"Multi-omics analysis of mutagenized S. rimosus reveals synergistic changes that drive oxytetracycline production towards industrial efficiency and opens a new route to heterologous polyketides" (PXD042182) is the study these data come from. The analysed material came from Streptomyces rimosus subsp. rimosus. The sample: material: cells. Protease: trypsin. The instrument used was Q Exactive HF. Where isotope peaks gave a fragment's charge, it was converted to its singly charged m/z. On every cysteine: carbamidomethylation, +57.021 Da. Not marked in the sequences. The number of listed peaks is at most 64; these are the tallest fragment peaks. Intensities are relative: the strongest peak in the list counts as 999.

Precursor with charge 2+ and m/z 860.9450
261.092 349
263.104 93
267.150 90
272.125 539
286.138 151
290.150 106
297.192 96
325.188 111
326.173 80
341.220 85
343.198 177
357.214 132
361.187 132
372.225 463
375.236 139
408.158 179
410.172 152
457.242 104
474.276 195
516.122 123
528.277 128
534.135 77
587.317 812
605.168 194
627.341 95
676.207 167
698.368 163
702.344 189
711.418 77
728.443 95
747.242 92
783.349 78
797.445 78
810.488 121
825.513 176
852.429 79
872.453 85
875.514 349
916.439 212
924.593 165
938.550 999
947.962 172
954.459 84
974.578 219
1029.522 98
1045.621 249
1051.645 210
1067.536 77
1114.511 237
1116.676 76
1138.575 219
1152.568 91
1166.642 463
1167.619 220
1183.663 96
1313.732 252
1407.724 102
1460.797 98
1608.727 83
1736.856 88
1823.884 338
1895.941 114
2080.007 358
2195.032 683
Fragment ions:
y5: 711.418
y6 +V: 810.488
y8 +GA: 938.550
y9 +I: 1051.645
y10 +D: 1166.642
y11 +F: 1313.732
y12 +F: 1460.797
b2 +ME: 261.092
b3 +F: 408.158
b6 +FDI: 783.349
parent-NH3(2+): 852.429
int IGAV: 341.220
int FFD: 410.172
Rank 1: MEFFDIGAVIYFLR
ID confidence: confident
PTMs: none | Formula: C84H121N17O20S | Theoretical neutral mass: 1719.8695 Da | Mass error: +3.5 ppm | Matched intensity: 25% | Cleavages seen: 7 of 13 | Order taken from the database: M1-E2, G7-A8, I10-R14